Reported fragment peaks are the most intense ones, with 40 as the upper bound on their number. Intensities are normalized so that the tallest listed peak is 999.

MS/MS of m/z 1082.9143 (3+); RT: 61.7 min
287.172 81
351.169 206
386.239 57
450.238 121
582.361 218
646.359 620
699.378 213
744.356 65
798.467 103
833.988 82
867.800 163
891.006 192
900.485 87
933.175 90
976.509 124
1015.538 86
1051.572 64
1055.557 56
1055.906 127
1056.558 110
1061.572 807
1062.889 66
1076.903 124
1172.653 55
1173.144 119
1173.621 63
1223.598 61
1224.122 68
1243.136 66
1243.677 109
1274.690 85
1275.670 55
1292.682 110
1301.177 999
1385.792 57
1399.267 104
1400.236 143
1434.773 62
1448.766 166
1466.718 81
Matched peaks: 287.172 = y3-CH4SO; 351.169 = y3; 386.239 = y4-CH4SO; 450.238 = y4; 582.361 = y6-CH4SO; 646.359 = y6; 699.378 = b6; 744.356 = y7-NH3; 798.467 = b14²⁺; 833.988 = b15²⁺; 891.006 = b16²⁺; 1051.572 = b19²⁺; 1076.903 = parent-H2O³⁺; 1172.653 = b21²⁺; 1173.144 = b21²⁺+i; 1243.677 = b23²⁺; 1274.690 = y24²⁺; 1292.682 = b24-NH3²⁺; 1301.177 = b24²⁺; 1399.267 = b26²⁺; 1448.766 = b27²⁺; 1466.718 = y14
Candidate: INRVTDRNITLSLVANPSHLEAADPVVM(+15.99)GK
Certainty: 90%
Calculated mass: 3245.7190 Da | Precursor error: +0.6 ppm | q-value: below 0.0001 | Protein: 2-oxoglutarate dehydrogenase complex component E1 (Ogdh, Q60597) | Location: 358-387 | Protein's organism: Mus musculus

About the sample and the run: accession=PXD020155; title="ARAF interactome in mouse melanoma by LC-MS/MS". Sample source (organism): Mus musculus. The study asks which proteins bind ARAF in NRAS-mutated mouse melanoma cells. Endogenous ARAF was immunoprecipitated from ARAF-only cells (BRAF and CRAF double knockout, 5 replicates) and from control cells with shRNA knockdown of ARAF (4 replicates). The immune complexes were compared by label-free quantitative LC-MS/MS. The sample: strain: NRAS-mutated mouse melanoma cells; material: cultured melanoma cells; medium: HAM F-12 with 10% fetal bovine serum; extract: anti-ARAF immunoprecipitation, on-bead tryptic digest. Digestion: trypsin. Fragmentation: HCD; instrument: Q Exactive HF-X.